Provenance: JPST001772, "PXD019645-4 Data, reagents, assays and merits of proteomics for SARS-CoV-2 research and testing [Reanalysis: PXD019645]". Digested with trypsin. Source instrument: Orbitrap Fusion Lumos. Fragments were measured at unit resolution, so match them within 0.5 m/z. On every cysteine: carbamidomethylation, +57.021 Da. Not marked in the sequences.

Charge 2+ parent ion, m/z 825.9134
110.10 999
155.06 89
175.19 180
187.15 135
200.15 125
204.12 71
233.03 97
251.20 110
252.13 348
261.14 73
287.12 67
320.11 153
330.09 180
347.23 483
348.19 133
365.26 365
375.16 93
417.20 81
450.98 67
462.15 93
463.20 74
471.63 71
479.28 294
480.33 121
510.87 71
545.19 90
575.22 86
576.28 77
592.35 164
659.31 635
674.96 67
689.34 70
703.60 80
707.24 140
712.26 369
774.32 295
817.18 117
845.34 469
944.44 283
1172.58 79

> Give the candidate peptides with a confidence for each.
NLHNLDVADNQLER
Match probability: 0.99

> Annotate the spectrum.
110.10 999 immonium H
155.06 89 ?
175.19 180 y1
187.15 135 ?
200.15 125 a2
204.12 71 ?
233.03 97 ?
251.20 110 ?
252.13 348 ?
261.14 73 ?
287.12 67 y2-NH3
320.11 153 ?
330.09 180 ?
347.23 483 b3-H2O
348.19 133 ?
365.26 365 b3
375.16 93 ?
417.20 81 y3
450.98 67 ?
462.15 93 b4-NH3
463.20 74 ?
471.63 71 ?
479.28 294 b4
480.33 121 b4+i
510.87 71 ?
545.19 90 y4
575.22 86 b5-NH3
576.28 77 ?
592.35 164 b5
659.31 635 y5
674.96 67 ?
689.34 70 b6-H2O
703.60 80 y12-H2O²⁺
707.24 140 b6
712.26 369 y12²⁺
774.32 295 y6
817.18 117 p-H2O²⁺
845.34 469 y7
944.44 283 y8
1172.58 79 y10

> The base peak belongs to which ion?
The signal at m/z 110.10 is annotated immonium H: the immonium ion of histidine.

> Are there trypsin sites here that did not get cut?
There are none.

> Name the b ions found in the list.
b3, b4, b5 and b6.